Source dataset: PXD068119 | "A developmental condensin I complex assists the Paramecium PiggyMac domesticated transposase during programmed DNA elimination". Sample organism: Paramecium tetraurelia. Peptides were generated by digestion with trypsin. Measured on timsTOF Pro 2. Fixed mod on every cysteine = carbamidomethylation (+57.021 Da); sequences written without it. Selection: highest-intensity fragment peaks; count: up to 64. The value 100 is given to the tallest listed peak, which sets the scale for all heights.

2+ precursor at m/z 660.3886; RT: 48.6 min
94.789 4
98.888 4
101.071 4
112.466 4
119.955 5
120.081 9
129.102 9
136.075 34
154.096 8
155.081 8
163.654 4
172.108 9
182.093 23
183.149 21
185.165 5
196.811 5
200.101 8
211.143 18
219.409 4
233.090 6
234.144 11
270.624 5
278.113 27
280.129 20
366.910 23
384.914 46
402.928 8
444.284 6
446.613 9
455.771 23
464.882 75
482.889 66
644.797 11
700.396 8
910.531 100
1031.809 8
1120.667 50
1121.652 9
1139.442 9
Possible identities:
1) QAPLPLQQSPLK (good)
Modified residues: none
Precursor mass error: +1.3 ppm
Cleavages seen: 4 of 11
From protein: B box-type domain-containing protein (GSPATT00028657001, A0BGF5)
Protein positions: 385-396
Taxon: Paramecium tetraurelia
Stretches of unproven order: Q1-A2, P3-L4, P5-L6, S9-K12
Peak identities:
mz,ion
910.531,y8
1120.667,y10
182.093,b2-H2O
455.771,y8^2
280.129,b3-NH3
129.102,y1-H2O
172.108,a2
200.101,b2
700.396,y6
444.284,y4
101.071,a1